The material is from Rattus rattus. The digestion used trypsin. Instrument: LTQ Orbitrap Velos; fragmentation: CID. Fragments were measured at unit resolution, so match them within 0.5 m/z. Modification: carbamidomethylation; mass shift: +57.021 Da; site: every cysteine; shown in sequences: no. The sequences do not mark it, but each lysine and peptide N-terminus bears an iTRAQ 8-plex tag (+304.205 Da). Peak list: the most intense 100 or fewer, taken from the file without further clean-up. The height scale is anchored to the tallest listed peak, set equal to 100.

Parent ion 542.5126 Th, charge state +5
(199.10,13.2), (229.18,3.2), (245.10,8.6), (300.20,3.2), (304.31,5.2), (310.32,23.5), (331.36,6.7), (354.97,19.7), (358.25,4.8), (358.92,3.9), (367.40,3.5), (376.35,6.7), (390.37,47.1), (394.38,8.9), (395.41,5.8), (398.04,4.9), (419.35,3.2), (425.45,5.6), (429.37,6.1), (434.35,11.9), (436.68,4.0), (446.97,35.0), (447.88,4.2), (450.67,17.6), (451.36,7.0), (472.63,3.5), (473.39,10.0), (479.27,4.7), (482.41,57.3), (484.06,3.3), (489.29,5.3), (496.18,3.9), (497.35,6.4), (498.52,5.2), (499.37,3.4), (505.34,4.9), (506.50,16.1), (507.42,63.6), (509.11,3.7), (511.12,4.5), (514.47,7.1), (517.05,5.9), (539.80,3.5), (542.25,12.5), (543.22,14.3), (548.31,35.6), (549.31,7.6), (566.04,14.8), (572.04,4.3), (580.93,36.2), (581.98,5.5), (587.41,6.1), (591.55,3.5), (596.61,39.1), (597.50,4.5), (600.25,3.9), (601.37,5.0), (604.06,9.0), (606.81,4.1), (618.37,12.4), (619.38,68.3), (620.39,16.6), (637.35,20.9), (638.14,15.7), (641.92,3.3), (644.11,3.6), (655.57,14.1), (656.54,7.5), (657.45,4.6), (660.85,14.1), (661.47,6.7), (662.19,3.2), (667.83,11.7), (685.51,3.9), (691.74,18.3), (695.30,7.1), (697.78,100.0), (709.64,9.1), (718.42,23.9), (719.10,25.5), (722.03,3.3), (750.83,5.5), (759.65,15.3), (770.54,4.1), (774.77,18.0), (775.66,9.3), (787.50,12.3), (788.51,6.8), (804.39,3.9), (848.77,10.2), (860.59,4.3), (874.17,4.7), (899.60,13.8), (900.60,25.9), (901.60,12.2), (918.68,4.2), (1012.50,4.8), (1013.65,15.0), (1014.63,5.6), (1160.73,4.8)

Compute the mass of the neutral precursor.
2707.527 Da, which is the difference m/z − 1.00728 multiplied by 5.

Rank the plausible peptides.
ENAPAIIFIDEIDAIATKR, probability 99%

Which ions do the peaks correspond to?
310.32 -> b3^2; 354.97 -> y3^2; 390.37 -> y4^2; 394.38 -> b5^2; 434.35 -> b1; 446.97 -> y5^2; 482.41 -> y6^2; 507.42 -> b7^2; 548.31 -> b2; 549.31 -> b2 13C; 566.04 -> y12^3; 580.93 -> b8^2; 596.61 -> y8^2; 601.37 -> b3-H2O; 604.06 -> y13^3; 619.38 -> b3; 620.39 -> b3 13C; 637.35 -> b9^2; 660.85 -> y9^2; 697.78 -> y16^3; 709.64 -> y10-H2O^2; 718.42 -> y10^2; 759.65 -> b11^2; 787.50 -> b5; 788.51 -> b5 13C; 848.77 -> y12^2; 900.60 -> b6; 901.60 -> b6 13C; 1013.65 -> b7; 1014.63 -> b7 13C; 1160.73 -> b8

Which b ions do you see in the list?
b1, b2, b3, b5, b6, b7, b8, b9 and b11.